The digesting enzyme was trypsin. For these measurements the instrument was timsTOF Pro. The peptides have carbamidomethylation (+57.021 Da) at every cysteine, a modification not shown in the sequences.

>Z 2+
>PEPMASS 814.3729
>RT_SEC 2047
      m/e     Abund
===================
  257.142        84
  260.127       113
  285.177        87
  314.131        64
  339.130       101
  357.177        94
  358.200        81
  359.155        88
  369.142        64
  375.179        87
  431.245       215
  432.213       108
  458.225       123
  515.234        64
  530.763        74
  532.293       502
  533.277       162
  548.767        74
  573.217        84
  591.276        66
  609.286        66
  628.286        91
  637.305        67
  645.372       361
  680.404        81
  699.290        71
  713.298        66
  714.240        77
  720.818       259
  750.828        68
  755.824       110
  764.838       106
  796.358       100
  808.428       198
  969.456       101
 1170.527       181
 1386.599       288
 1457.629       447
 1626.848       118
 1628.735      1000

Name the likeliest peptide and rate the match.
#1 VAADTSDCYLTFHK (0.99)

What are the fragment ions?
b4 357.177 | AADT internal 359.155 | y3 431.245 | b5 458.225 | y4 532.293 | y5 645.372 | y12-NH3++ 720.818 | y13-H2O++ 755.824 | y13++ 764.838 | y6 808.428 | y9 1170.527 | y11 1386.599 | y12 1457.629

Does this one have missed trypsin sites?
None.

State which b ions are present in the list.
b4 and b5.

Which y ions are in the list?
y3, y4, y5, y6, y9, y11, y12 and y13.